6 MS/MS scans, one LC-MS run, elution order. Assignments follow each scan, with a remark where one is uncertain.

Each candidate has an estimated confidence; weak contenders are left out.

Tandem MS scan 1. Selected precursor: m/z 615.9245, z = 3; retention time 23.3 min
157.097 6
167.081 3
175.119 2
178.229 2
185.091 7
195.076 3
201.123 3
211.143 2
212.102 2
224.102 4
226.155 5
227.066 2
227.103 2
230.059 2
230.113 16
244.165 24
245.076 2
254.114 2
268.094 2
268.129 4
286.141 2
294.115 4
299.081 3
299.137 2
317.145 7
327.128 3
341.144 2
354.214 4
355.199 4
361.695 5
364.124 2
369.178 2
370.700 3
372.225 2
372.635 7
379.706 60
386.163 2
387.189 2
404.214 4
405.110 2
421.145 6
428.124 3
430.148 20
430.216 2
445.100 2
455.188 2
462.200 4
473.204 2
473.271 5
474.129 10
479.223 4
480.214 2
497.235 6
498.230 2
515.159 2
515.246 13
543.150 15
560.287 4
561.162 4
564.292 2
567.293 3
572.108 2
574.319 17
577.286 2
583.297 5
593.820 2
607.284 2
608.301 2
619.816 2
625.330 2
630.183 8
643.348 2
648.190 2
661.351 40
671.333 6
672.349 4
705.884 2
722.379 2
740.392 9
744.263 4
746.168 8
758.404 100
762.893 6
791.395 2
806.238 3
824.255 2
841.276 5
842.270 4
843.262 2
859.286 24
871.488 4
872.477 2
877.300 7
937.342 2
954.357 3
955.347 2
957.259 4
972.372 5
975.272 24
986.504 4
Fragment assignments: 244.165 = y2+ +PK; 372.225 = y3+ +Q; 473.271 = y4+ +T; 574.319 = y5+ +T; 661.351 = y6+ +S; 758.404 = y7+ +P; 379.706 = y7++; 871.488 = y8+ +L; 230.113 = b2+ +TQ; 317.145 = b3+ +S; 975.272 = b8+; 226.155 = y2-H2O+; 354.214 = y3-H2O+; 355.199 = y3-NH3+; 740.392 = y7-H2O+; 370.700 = y7-H2O++; 212.102 = b2-H2O+; 299.137 = b3-H2O+; 386.163 = b4-H2O+; 473.204 = b5-H3PO4+; 877.300 = b8-H3PO4+; 957.259 = b8-H2O+; 157.097 = int(PS-CO); 167.081 = int(PS-H2O); 185.091 = int(PS); 211.143 = int(LP); 227.066 = int(ED-H2O); 245.076 = int(ED); 268.129 = int(PST-H2O); 286.141 = int(PST); 387.189 = int(PSTT); 405.110 = int(C(cam)ED); 515.246 = int(PSTTQ); 572.108 = int(S(ph)C(cam)ED)
Peptide matches: {"TQSSS(ph)C(cam)EDLPSTTQPK": "50%", "TQSS(ph)SC(cam)EDLPSTTQPK": "40%", "TQS(ph)SSC(cam)EDLPSTTQPK": "5%"}

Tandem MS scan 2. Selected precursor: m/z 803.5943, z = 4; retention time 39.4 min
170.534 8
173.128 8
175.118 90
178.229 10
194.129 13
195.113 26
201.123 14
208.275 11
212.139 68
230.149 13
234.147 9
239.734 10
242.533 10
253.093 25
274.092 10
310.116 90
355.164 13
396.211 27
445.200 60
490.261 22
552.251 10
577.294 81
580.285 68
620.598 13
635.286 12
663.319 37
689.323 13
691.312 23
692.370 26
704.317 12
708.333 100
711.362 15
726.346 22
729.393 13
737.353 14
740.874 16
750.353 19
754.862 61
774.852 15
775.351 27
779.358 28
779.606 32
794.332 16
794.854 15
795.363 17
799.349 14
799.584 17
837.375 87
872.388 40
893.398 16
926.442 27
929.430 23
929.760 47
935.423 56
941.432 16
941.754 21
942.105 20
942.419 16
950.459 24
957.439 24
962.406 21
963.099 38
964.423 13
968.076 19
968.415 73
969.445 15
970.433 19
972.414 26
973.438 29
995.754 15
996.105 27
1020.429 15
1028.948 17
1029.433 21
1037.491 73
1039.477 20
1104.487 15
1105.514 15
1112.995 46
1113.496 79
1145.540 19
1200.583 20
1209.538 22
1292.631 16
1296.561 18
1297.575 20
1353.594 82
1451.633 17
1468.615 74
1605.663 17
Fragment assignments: 175.118 = y1+ +R; 490.261 = y4+ +SLD; 577.294 = y5+ +S; 708.333 = y6+ +M; 837.375 = y7+ +E; 950.459 = y8+ +L; 1037.491 = y9+ +S; 1209.538 = y11+ +GD; 1296.561 = y12+ +S; 1353.594 = y13+ +G; 1468.615 = y14+ +D; 1605.663 = y15+ +H; 972.414 = y19++; 1028.948 = y20++ +L; 1112.995 = y22++ +PA; 1451.633 = y28++; 968.076 = y28+++; 310.116 = b2+ +KT(ph); 691.312 = y6-NH3+; 794.332 = y15-H2O++; 1020.429 = y20-NH3++; 1104.487 = y22-NH3++; 212.139 = b2-H3PO4+; 445.200 = b8-H3PO4++; 754.862 = b15-H3PO4++; 173.128 = int(SL-CO); 201.123 = int(SL); 253.093 = int(HD); 1113.496 = y22++ iso1; 1297.575 = y12+ iso1
Peptide matches: {"KT(ph)PEGRAS(ph)PALGSGHHDGSGDSLEMSSLDR": "99%"}
PTMs: phosphorylation on T2 and phosphorylation on S8
Intensity explained: 50%

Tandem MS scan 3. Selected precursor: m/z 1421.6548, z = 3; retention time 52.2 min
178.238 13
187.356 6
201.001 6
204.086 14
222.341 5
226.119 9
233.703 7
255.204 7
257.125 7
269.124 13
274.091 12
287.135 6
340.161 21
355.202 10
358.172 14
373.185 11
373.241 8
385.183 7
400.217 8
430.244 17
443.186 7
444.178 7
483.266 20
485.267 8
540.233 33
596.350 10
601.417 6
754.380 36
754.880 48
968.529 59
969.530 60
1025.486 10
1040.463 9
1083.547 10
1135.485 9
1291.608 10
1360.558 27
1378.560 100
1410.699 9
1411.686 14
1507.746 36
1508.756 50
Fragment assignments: 483.266 = y4+; 596.350 = y5+ +L; 968.529 = y8+ +PQF; 1083.547 = y9+ +D; 1410.699 = y12+ +PTE; 1507.746 = y13+ +P; 754.380 = y13++; 400.217 = b5+; 287.135 = int(SAGA); 373.185 = int(PQF); 385.183 = int(QQQ); 540.233 = int(PPTED); 754.880 = y13++ iso1; 969.530 = y8+ iso1; 1508.756 = y13+ iso1
Peptide matches: {"LSAGAAPSEES(ph)PERPVEPTEEQQQQPPTEDPQFLHQAK": "40%", "LSAGAAPS(ph)EESPERPVEPTEEQQQQPPTEDPQFLHQAK": "10%", "LSAGAAPSEESPERPVEPT(ph)EEQQQQPPTEDPQFLHQAK": "5%"}

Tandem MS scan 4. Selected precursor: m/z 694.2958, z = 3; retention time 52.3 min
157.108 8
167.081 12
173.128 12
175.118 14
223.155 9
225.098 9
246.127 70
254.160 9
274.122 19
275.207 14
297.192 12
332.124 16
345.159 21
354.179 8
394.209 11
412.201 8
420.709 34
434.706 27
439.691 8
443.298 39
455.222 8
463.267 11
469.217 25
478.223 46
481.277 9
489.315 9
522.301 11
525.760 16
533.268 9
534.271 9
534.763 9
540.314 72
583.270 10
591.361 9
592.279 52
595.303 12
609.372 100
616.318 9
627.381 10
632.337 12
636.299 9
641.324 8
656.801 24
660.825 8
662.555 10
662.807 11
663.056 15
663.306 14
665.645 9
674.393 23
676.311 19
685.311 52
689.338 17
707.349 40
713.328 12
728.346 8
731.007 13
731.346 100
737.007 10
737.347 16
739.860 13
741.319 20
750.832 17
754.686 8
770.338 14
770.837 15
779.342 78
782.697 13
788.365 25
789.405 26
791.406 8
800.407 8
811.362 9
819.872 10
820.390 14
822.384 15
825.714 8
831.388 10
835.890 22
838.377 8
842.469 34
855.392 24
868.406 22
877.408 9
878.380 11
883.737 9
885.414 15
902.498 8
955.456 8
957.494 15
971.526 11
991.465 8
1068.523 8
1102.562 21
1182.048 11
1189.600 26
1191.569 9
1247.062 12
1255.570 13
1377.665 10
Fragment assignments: 175.118 = y1+ +R; 489.315 = y4+ +SVK; 674.393 = y6+ +GQ; 902.498 = y8+ +LD; 274.122 = b2+ +C(cam)L; 345.159 = b3+ +A; 157.108 = y1-H2O+; 971.526 = y9-H3PO4+; 1102.562 = y10-H3PO4+; 1189.600 = y11-H3PO4+; 595.303 = y11-H3PO4++; 660.825 = y12-H3PO4++; 1377.665 = y13-H3PO4+; 689.338 = y13-H3PO4++; 739.860 = y14-H3PO4++; 819.872 = y15-H3PO4++; 855.392 = y16-H3PO4++; 246.127 = a2+
Peptide matches: {"C(cam)LAC(cam)TGMSMS(ph)LDGQSVKR": "95%"}
PTMs: carbamidomethylation on C1, carbamidomethylation on C4 and phosphorylation on S10
Intensity explained: 18%

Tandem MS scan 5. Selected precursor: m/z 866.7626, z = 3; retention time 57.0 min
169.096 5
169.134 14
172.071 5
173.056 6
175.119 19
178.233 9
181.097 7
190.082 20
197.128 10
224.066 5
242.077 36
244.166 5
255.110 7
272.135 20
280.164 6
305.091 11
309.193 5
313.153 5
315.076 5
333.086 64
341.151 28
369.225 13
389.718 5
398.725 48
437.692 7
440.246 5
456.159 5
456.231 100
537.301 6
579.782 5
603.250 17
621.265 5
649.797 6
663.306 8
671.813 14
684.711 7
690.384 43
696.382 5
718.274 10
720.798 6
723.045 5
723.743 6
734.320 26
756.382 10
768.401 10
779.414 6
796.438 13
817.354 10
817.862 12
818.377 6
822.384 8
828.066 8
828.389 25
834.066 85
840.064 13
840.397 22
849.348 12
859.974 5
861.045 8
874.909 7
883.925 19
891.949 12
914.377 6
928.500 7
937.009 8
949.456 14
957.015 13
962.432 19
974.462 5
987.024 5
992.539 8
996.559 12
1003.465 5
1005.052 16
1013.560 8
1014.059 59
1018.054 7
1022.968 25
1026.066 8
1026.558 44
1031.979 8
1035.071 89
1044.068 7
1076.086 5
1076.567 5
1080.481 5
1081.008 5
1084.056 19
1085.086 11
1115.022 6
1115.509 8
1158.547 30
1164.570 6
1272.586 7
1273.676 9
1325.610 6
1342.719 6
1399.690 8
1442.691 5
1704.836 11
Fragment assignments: 175.119 = y1+ +R; 369.225 = y3+ +PP; 796.438 = y7+; 398.725 = y7++; 1084.056 = y19++; 173.056 = b2+ +DG; 333.086 = b3+ +C(cam); 579.782 = b10++; 1115.509 = b20++; 779.414 = y7-NH3+; 389.718 = y7-H2O++; 440.246 = y8-H3PO4++; 537.301 = y10-H3PO4++; 1325.610 = y12-H2O+; 1342.719 = y13-H3PO4+; 937.009 = y17-H3PO4++; 1035.071 = y19-H3PO4++; 315.076 = b3-H2O+; 1704.836 = b16-H3PO4+; 305.091 = a3+
Peptide matches: {"DGC(cam)VPVFQVRPTAPPT(ph)PSSRPPR": "90%"}
PTMs: carbamidomethylation on C3 and phosphorylation on T16
Intensity explained: 24%

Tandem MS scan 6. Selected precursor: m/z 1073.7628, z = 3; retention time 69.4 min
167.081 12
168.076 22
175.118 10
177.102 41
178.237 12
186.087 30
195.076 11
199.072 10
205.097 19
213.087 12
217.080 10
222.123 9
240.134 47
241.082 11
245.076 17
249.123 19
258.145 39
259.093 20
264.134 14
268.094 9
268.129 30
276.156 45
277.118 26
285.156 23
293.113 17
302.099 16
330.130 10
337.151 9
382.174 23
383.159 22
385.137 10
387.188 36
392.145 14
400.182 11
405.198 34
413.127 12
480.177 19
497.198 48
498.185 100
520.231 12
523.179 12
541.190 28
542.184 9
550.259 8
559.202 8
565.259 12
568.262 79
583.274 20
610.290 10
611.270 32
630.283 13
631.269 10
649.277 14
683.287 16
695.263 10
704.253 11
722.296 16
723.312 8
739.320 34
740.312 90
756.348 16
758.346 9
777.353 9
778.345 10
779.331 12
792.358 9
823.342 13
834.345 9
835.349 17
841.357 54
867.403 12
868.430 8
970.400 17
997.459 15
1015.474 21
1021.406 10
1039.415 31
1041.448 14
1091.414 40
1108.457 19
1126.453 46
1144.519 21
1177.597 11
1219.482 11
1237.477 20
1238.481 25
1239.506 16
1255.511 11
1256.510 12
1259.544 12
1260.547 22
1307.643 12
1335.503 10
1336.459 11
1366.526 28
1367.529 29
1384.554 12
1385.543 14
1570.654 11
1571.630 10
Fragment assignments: 276.156 = y2+ +EK; 405.198 = y3+ +E; 568.262 = y4+ +Y; 683.287 = y5+ +D; 740.312 = y6+ +G; 841.357 = y7+ +T; 970.400 = y8+ +E; 186.087 = b2+ +QG; 285.156 = b3+ +V; 400.182 = b4+ +D; 258.145 = y2-H2O+; 387.188 = y3-H2O+; 722.296 = y6-H2O+; 823.342 = y7-H2O+; 1039.415 = y9-H3PO4+; 1126.453 = y10-H3PO4+; 168.076 = b2-H2O+; 268.129 = b3-NH3+; 382.174 = b4-H2O+; 383.159 = b4-NH3+; 497.198 = b5-H2O+; 498.185 = b5-NH3+; 611.270 = b6-NH3+; 739.320 = b7-H2O+; 1015.474 = b9-NH3+; 1144.519 = b10-NH3+; 1259.544 = b11-NH3+; 723.312 = b13-NH3++; 177.102 = int(GF-CO); 199.072 = int(ES-H2O); 205.097 = int(GF); 217.080 = int(ES); 241.082 = int(EE-H2O); 245.076 = int(ED); 249.123 = int(FE-CO); 259.093 = int(EE); 277.118 = int(FE); 293.113 = int(YE); 302.099 = int(DEG); 330.130 = int(VDD); 392.145 = int(FED)
Peptide matches: {"QGVDDIEKFEDEGAGFEESS(ph)ETGDYEEK": "85%", "QGVDDIEKFEDEGAGFEES(ph)SETGDYEEK": "15%"}
PTMs: phosphorylation on S20
Intensity explained: 59%

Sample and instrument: Taxonomy: Mus musculus. Conditions of this sample: strain: C57; material: sensorimotor cortex homogenate; treatment: alpha-synuclein preformed fibrils; time: 3 months post-injection; extract: phosphopeptide enrichment (PolyMAC). The digest was prepared with trypsin. Instrument: Orbitrap Fusion Lumos, HCD.